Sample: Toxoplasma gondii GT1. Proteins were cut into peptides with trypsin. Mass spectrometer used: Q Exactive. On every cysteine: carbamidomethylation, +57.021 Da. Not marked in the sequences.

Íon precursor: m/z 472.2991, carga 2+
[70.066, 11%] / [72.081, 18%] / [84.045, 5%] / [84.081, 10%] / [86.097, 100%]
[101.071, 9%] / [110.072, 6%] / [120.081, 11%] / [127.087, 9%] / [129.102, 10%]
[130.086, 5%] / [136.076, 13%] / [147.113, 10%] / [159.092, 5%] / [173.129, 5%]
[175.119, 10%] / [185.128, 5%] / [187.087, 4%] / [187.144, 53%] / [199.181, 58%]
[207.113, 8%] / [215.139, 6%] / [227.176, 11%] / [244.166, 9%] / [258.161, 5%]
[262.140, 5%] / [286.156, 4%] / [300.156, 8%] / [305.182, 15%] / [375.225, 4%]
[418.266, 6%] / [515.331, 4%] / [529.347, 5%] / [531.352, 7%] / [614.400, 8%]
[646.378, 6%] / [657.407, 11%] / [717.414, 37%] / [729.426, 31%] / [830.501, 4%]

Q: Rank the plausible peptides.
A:
* LIADLIGTK | 90%

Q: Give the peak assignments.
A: 84.081 is immonium K-NH3 | 86.097 is immonium L/I | 129.102 is y1-H2O | 130.086 is y1-NH3 | 147.113 is y1 | 185.128 is internal IA | 199.181 is a2 | 227.176 is b2 | 300.156 is internal IAD | 305.182 is y3 | 418.266 is y4 | 531.352 is y5 | 646.378 is y6 | 717.414 is y7 | 830.501 is y8

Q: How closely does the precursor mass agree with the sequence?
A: A theoretical m/z of 472.2948 puts the error at +9.2 ppm.

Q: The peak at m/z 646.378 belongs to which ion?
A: m/z 646.378 corresponds to y6, i.e. the last 6 residues (DLIGTK), charge 1+.